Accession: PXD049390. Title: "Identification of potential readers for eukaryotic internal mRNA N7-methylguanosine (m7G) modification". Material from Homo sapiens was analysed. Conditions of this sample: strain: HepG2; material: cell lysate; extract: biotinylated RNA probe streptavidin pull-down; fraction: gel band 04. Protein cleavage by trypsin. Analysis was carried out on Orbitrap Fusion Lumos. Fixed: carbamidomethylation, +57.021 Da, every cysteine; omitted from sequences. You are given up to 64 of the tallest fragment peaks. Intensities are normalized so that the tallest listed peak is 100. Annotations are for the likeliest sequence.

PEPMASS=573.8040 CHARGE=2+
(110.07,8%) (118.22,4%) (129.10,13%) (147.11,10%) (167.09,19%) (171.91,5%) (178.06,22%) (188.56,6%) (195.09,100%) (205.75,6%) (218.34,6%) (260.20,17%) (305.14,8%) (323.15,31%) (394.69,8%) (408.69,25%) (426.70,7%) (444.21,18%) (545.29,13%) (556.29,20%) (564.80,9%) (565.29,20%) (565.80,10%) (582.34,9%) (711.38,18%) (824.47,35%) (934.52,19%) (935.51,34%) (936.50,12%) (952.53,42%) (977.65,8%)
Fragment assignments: 147.11 [y(1) +K]; 260.20 [y(2) +L]; 582.34 [y(5) +NHA]; 711.38 [y(6) +E]; 824.47 [y(7) +L]; 952.53 [y(8) +Q]; 545.29 [y(9)(2+) +H]; 195.09 [b(2) +GH]; 323.15 [b(3) +Q]; 408.69 [b(7)(2+)]; 444.21 [b(8)(2+) +A]; 129.10 [y(1)-18]; 934.52 [y(8)-18]; 935.51 [y(8)-17]; 305.14 [b(3)-18]; 167.09 [a(2)]; 564.80 [prec-18(2+)]; 565.29 [prec-17(2+)]; 110.07 [imm(H)]
What it could be:
1) GHQLENHALK (confidence 99%)
Modified residues: none | Elemental formula: C49H79N17O15 | Theoretical neutral mass: 1145.5942 Da | Precursor mass error: -0.6 ppm | Matched intensity: 80% | Bond coverage: 8 of 9 | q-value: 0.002 | Taxon: Homo sapiens | Observed mass: 1145.593 Da | Order taken from the database: N6-H7